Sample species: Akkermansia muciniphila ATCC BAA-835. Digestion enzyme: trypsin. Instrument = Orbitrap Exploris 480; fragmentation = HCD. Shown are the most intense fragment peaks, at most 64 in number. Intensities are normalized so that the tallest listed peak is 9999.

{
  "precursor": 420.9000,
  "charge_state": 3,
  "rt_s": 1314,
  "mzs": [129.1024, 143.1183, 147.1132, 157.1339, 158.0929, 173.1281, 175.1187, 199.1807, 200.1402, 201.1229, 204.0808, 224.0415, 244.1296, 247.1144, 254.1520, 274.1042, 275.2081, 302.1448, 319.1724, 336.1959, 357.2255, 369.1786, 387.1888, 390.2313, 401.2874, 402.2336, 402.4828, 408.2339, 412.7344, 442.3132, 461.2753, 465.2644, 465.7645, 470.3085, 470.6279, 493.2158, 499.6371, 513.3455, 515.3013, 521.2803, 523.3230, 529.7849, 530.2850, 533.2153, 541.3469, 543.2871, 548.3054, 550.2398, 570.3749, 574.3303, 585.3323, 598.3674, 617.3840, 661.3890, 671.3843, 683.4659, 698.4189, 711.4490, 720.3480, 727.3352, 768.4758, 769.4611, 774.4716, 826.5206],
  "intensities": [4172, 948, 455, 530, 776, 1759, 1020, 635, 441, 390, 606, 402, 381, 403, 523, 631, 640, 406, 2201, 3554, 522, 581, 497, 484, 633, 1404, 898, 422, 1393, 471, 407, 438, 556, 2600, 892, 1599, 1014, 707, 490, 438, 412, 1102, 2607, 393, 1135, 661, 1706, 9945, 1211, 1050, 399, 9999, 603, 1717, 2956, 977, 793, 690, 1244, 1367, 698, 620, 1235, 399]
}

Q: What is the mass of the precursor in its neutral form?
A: 1259.678 Da, from (m/z − 1.00728) × 3.

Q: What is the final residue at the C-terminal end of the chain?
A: It is arginine (R).

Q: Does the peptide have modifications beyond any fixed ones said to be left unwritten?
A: Yes (propionamide on C9).

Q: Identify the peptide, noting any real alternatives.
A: RLSLAGIGC(pam)GSR (prob. 0.90)

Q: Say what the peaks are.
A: y1 (175.1187), y3 (319.1724), y4 (493.2158), y4++ (247.1144), y5 (550.2398), y7 (720.3480), b3 (357.2255), b4 (470.3085), b5 (541.3469), b6 (598.3674), b7 (711.4490), b8 (768.4758), y1-NH3 (158.0929), y3-NH3 (302.1448), y5-NH3 (533.2153), y8-H2O++ (387.1888), a4 (442.3132), a6 (570.3749), int(LS-CO) (173.1281), int(LS) (201.1229)

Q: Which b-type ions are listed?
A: b3, b4, b5, b6, b7 and b8.

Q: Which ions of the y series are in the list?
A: y1, y3, y4, y5 and y7.